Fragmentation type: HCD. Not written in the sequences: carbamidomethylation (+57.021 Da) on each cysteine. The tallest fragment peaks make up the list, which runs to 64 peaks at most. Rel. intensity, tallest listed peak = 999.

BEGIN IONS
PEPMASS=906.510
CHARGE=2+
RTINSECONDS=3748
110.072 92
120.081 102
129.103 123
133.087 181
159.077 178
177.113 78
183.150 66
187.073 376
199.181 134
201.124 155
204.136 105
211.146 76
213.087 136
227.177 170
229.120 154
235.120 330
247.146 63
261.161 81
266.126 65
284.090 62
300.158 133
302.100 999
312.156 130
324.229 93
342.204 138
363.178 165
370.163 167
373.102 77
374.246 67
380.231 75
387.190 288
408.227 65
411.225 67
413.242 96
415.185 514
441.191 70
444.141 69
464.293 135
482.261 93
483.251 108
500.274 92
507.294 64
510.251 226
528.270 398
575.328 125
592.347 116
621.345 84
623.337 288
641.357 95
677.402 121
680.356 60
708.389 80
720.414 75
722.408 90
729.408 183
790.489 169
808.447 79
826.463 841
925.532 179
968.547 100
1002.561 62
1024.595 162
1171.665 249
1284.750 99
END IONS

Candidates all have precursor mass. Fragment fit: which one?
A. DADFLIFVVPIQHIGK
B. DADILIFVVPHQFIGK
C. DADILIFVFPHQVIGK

Answer: B
b and y ion matches: 3 for A, 14 for B and 10 for C.

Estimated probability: 0.99
Fragment matches: 110.072 immonium H, 120.081 immonium F, 129.103 y1-H2O, 159.077 a2, 187.073 b2, 199.181 int(IL-CO), 201.124 int(DI-CO), 204.136 y2, 227.177 int(IL), 229.120 int(DI), 235.120 int(PH), 247.146 int(FV), 261.161 int(IF), 266.126 int(HQ), 284.090 b3-H2O, 300.158 int(ADI), 302.100 b3, 342.204 int(DIL), 363.178 int(PHQ), 374.246 int(LIF), 387.190 a4, 413.242 int(ADIL), 415.185 b4, 464.293 y4, 500.274 a5, 510.251 int(PHQF), 528.270 b5, 575.328 y5-NH3, 592.347 y5, 623.337 int(PHQFI), 641.357 b6, 680.356 int(PHQFIG), 729.408 y6, 826.463 y7, 925.532 y8, 968.547 b9-H2O, 1024.595 y9, 1171.665 y10, 1284.750 y11